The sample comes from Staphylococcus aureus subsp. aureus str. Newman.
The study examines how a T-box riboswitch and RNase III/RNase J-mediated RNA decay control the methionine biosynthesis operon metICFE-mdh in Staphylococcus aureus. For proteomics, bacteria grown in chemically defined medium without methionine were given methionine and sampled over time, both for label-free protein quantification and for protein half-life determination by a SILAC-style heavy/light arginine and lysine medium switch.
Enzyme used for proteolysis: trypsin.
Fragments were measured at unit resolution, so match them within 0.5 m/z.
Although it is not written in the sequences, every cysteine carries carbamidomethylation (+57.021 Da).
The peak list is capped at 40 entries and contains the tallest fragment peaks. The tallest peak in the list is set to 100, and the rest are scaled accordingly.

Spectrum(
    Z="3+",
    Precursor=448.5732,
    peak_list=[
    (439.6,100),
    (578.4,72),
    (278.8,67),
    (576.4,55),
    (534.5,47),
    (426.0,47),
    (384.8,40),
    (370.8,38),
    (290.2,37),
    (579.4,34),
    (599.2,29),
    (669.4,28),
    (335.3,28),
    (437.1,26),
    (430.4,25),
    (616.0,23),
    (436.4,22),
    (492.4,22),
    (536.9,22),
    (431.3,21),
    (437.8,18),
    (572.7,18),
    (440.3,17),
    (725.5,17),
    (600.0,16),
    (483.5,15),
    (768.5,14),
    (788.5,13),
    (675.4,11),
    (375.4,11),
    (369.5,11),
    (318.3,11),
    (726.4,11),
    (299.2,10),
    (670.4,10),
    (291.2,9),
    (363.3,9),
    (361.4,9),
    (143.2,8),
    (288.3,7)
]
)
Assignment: HRFDLVTNVDK (firm, 98%)
Modifications: none
Calculated mass: 1342.6993 Da
Precursor mass error: -1.2 ppm
Explained intensity: 33%
Cleavages seen: 5 of 10
Protein: Inositol monophosphatase family protein (NWMN_2212, A0A0H3KA34)
Measured neutral mass: 1342.698 Da
Residues whose order the peaks leave open: H1-D4, T7-N8, V9-D10
Assigned peaks:
278.8: b4 2+
335.3: b5 2+
361.4: y3
384.8: b6 2+
483.5: b8-H2O 2+
492.4: b8 2+
576.4: y5
599.2: b10 2+
669.4: b5
670.4: b5 M+1
675.4: y6
768.5: b6
788.5: y7